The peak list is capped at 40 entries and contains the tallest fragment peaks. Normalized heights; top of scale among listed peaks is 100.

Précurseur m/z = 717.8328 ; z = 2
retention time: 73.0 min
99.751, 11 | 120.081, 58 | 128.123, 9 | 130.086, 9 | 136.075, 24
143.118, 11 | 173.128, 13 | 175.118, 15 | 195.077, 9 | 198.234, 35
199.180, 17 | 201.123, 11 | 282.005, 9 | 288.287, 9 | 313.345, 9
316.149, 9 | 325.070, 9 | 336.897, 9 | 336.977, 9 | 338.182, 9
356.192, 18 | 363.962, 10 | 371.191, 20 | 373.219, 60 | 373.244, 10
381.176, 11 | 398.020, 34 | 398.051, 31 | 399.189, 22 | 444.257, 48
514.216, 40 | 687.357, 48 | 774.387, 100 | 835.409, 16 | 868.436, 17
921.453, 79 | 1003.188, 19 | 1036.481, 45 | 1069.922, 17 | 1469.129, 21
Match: (pyro)-QSSLDFSGWAPTR, 99%
Formula: C64H91N17O21
Error: -4.5 ppm
Explained intensity: 62%
Bond coverage: 7 of 12
Neutral mass: 1433.651 Da
Order taken from the database: Q1-L4, G8-W9, P11-T12
Labelled peaks:
774.387: y7
921.453: y8
373.219: y3
120.081: imm(F)
687.357: y6
444.257: y4
1036.481: y9
514.216: b5
399.189: b4
371.191: a4
356.192: y3-17
175.118: y1
173.128: internal-SL-28
201.123: internal-SL
381.176: b4-18
316.149: internal-SLD

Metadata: The sample was taken from Schistosoma mansoni. Conditions of this sample: material: esophageal fragment of adult worm; time: adult, 45 days after mouse infection. The protein sample was treated with trypsin for digestion. The experiment used Q Exactive HF as its mass spectrometer.